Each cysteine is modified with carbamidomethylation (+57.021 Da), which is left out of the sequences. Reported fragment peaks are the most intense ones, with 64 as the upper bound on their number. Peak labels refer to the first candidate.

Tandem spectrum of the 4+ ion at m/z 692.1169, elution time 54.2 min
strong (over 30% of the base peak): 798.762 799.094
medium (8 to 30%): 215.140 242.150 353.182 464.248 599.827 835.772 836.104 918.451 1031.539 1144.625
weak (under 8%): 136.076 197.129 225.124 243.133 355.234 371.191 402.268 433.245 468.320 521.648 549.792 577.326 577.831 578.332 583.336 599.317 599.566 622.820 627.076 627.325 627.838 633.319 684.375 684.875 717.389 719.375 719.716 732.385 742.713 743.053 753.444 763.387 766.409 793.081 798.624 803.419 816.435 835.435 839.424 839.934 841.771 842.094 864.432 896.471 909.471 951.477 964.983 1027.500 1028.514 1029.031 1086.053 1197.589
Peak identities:
mz,ion
464.248,y(4)
577.326,y(5) +I
763.387,y(7) +GE
864.432,y(8) +T
1027.500,y(9) +Y
1197.589,y(11) +GL
599.317,y(11)^2
839.424,y(15)^2
1028.514,y(19)^2
742.713,y(21)^3 +AV
798.762,y(23)^3 +PA
243.133,b(2) +EL
371.191,b(3) +Q
766.409,b(8)
225.124,b(2)-18
353.182,b(3)-18
1086.053,b(21)-17^2
215.140,a(2)
242.150,AAV internal
433.245,VGLY internal
136.076,imm Y
578.332,y(5) M+1
743.053,y(21)^3 M+1
799.094,y(23)^3 M+1
Best match: ELQPAAVGAHIPFHVGLYTGEISTTR selected as M+1
Certainty: probable, 90%
Modifications: none
Chemical formula: C125H194N34O37
From protein: Protocadherin alpha-12 (PCDHA12, Q9UN75)
Protein's organism: Homo sapiens
Measured neutral mass: 2764.438 Da (M+1 peak)
Residues whose order the peaks leave open: E1-L2, P4-A5, A6-V7, A9-I11, P12-V15, G16-L17, G20-E21, S23-R26

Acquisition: The sample comes from Homo sapiens. Precursor fragmentation: HCD.